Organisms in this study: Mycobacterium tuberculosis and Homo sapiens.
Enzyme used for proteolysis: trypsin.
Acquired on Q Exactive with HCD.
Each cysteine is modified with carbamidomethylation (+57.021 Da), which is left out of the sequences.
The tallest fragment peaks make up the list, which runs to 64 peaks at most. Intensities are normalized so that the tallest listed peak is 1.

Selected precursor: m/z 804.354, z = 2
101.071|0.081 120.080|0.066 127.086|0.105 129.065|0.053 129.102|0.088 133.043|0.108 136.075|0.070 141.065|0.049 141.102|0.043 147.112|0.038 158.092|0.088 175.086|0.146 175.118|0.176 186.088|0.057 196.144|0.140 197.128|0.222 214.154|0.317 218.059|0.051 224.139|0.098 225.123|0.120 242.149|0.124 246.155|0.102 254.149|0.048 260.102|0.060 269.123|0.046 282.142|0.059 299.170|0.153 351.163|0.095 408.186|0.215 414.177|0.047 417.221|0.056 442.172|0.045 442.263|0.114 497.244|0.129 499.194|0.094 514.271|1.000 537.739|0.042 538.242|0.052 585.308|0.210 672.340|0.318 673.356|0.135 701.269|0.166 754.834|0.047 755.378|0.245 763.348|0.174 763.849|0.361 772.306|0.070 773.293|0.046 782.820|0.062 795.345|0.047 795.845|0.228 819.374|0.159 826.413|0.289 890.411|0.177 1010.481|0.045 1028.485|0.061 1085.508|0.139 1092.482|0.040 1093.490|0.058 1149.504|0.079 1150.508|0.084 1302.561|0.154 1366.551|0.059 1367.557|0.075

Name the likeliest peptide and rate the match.
QLGCGW[+15.9949]AM[+15.9949]SAPGNAR
Confidence in the match: fairly confident, 90%
Alternatives: none

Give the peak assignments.
y1 +R (175.118), y2 +A (246.155), y4 +GN (417.221), y5 +P (514.271), y6 +A (585.308), y7 +S (672.340), y8 +M[+15.9949] (819.374), y9 +A (890.411), y10 +W[+15.9949] (1092.482), y11 +G (1149.504), y13 +GC (1366.551), b2 +QL (242.149), b3 +G (299.170), y1-NH3 (158.092), y5-NH3 (497.244), y8-CH4SO (755.378), y9-CH4SO (826.413), y10-CH4SO (1028.485), y10-H2O^2 (537.739), y11-CH4SO (1085.508), y13-CH4SO (1302.561), b2-H2O (224.139), b2-NH3 (225.123), b3-NH3 (282.142), b4-NH3 (442.172), b5-NH3 (499.194), b6-NH3 (701.269), b7-NH3 (772.306), a1 (101.071), a2 (214.154), p-H2O^2 (795.345), p-NH3^2 (795.845), internal NA (186.088), internal GC (218.059), internal GW[+15.9949] (260.102), internal PGN (269.123), imm(C(cam)) (133.043), y10-H2O^2 13C (538.242), y11 13C (1150.508), y13 13C (1367.557)

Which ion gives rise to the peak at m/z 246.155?
The peak at m/z 246.155 is y2: the last 2 residues (AR), charge 1+.

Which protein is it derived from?
Scavenger receptor cysteine-rich domain-containing protein DMBT1 (DMBT1, Q9UGM3, Homo sapiens), residues 1033 to 1047.